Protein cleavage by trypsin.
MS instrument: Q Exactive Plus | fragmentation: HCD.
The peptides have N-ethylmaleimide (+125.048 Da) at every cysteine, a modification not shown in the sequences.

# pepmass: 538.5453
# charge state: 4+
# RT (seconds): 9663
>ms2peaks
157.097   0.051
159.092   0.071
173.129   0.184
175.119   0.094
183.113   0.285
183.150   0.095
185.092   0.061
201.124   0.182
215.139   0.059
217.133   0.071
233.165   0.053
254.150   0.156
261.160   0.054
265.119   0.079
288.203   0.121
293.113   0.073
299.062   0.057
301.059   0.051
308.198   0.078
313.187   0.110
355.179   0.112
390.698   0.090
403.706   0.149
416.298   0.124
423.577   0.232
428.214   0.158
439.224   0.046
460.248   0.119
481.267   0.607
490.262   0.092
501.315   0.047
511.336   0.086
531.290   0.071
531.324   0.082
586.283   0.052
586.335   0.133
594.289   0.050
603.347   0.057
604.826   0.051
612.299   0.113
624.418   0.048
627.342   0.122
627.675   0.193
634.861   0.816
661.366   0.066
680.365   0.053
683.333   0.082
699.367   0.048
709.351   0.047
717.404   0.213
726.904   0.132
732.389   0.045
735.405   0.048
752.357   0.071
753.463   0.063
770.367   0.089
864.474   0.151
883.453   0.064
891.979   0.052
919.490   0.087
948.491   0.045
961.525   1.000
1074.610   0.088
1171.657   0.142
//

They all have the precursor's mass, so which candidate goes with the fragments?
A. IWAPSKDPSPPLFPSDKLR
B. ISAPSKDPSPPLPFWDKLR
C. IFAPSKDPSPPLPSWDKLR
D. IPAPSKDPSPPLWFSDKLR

B, that is, ISAPSKDPSPPLPFWDKLR.

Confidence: 0.99
What each peak is: 175.119 -> y1, 288.203 -> y2, 416.298 -> y3, 531.324 -> y4, 717.404 -> y5, 864.474 -> y6, 961.525 -> y7, 481.267 -> y7++, 1074.610 -> y8, 1171.657 -> y9, 586.335 -> y9++, 634.861 -> y10++, 423.577 -> y10+++, 726.904 -> y12++, 891.979 -> y15++, 627.342 -> y16+++, 201.124 -> b2, 699.367 -> b7, 883.453 -> b9, 183.113 -> b2-H2O, 254.150 -> b3-H2O, 173.129 -> a2, 157.097 -> internal PS-CO, 185.092 -> internal PS, 308.198 -> internal PPL, 313.187 -> internal PSK, 428.214 -> internal PSKD, 612.299 -> internal PSKDPS, 159.092 -> immonium W, 627.675 -> y16+++ isotope